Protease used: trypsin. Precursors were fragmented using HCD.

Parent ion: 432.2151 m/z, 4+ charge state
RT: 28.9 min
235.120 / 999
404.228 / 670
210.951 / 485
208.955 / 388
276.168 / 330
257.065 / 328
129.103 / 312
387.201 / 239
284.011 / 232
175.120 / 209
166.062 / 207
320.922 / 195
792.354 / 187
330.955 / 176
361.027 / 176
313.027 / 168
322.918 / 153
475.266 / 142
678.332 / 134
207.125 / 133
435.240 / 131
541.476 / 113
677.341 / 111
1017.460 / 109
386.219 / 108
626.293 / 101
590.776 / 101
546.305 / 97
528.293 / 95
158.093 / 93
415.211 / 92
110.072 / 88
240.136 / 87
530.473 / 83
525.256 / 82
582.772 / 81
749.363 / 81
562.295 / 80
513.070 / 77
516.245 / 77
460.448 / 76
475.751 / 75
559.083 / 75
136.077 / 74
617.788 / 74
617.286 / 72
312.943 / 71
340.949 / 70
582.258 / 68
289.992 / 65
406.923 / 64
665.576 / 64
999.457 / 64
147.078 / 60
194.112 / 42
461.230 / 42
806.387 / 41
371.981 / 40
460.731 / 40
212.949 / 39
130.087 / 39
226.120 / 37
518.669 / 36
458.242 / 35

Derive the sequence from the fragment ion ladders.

Precursor m/z = 432.2151, charge = 4+, neutral mass = 1724.831 Da.

y ladder as read from the C-terminus, with water plus a proton (19.018) as the base:
y1 175.120: +156.102 = R
y2 276.168: +101.048 = T
y3 404.228: +128.060 = Q
y4 475.266: +71.038 = A
y5 562.295: +87.029 = S
y7 792.354: +230.059 = perhaps D + D
Step from the final y ion to the whole peptide (MH+): 933.48 = residues not identified by this step

Take a proton (1.007) as the start and read the b series from the N-terminus:
b2 235.120: +234.113 = a gap that may be A + Y, or F + S, or H + P (this step gives no order)
b 546.305: +311.185 = residues not identified by this step
b 677.341: +131.036 = M
b 806.387: +129.046 = E

Across the two ladders, b 806.387 to the complement of y 792.354: 128.10 = K

From these steps alone: <234.113><311.185>MEK<230.059>SAQTR.

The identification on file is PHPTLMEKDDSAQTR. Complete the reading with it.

Gap 234.113 -> PH (234.112)
Gap 311.185 -> PTL (311.185)
Gap 230.059 -> DD (230.054)
Calculated mass 1724.815 Da; observed 1724.831 Da.

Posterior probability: 99%
Fragment assignments: 110.072 = imm(H); 158.093 = y(1)-NH3+; 175.120 = y(1)+; 207.125 = a(2)+; 235.120 = b(2)+; 276.168 = y(2)+; 386.219 = y(3)-H2O+; 387.201 = y(3)-NH3+; 404.228 = y(3)+; 415.211 = b(4)-H2O+; 458.242 = y(4)-NH3+; 460.731 = y(8)++; 461.230 = y(8)++ M+1; 475.266 = y(4)+; 516.245 = b(9)-H2O++; 525.256 = b(9)++; 528.293 = b(5)-H2O+; 546.305 = b(5)+; 562.295 = y(5)+; 582.258 = y(10)-NH3++; 582.772 = b(10)++; 590.776 = y(10)++; 617.286 = b(11)-H2O++; 617.788 = b(11)-NH3++; 626.293 = b(11)++; 677.341 = b(6)+; 792.354 = y(7)+; 806.387 = b(7)+